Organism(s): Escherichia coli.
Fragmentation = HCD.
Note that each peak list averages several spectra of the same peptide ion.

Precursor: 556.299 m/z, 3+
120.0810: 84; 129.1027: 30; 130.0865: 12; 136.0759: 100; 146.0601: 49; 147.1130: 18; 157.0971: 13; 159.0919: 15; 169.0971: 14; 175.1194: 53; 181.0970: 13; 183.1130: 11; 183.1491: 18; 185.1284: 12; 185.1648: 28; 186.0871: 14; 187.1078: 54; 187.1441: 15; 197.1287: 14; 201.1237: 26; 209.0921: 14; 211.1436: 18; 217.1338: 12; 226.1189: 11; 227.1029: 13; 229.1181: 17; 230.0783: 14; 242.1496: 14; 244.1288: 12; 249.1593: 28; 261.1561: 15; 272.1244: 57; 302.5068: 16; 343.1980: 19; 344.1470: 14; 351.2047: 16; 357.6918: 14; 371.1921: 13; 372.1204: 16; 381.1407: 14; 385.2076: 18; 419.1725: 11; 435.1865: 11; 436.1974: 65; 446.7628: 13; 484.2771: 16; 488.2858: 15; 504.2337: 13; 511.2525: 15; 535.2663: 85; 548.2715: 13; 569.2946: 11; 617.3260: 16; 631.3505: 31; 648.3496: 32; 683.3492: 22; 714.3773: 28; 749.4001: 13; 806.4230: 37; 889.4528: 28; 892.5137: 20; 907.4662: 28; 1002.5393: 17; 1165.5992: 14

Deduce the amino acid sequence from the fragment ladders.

The precursor ion (m/z 556.299, charge 3+) has a neutral mass of 1665.875 Da.

The y ladder begins at 19.018 (water plus a proton) and is read from the C-terminus:
y1 175.1194: +156.1016 = R
y3 436.1974: +261.0780 = maybe M(+15.99) + N; order not shown
y4 535.2663: +99.0689 = V
y5 648.3496: +113.0833 = L/I
y6 749.4001: +101.0505 = T
y7 806.4230: +57.0229 = G
y8 907.4662: +101.0432 = T
Spacing between the final y ion and MH+: 759.42 = a gap, left open

b ladder (N-terminus first), start = proton (1.007):
b? 157.0971: +156.0898 = maybe R, or G + V; order not shown
b? 272.1244: +115.0273 = D
b? 371.1921: +99.0677 = V
b? 484.2771: +113.0850 = L/I

b 484.2771 plus y 907.4662 differs from the neutral mass plus two protons by 276.15 = maybe L/I + Y; order not shown

Combined: <156.0898>DVL<276.15>TGTLV<261.0780>R. These steps give only the mass of each gap. I and L are not distinguished.

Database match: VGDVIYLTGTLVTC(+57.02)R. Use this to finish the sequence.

156.0898 Da is VG, whose residues add up to 156.090.
276.15 Da is YL, whose residues add up to 276.147.
261.0780 Da is TC(+57.02), whose residues add up to 261.078.
Whole peptide: calculated 1665.876 Da, measured 1665.875.

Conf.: very strong, 99%
Assigned peaks: a_2 (129.10), immonium Y (136.08), b_2 (157.10), y_1 (175.12), internal VT-H2O (183.11), internal VT (201.12), a_3 (244.13), b_3 (272.12), a_4 (343.20), b_4 (371.19), internal GDVI (385.21), y_3-NH3 (419.17), y_3 (436.20), b_5 (484.28), y_4 (535.27), y_5 (648.35), y_6 (749.40), y_7 (806.42), y_8-H2O (889.45), y_8 (907.47), y_9-H2O (1002.54), y_10-H2O (1165.60)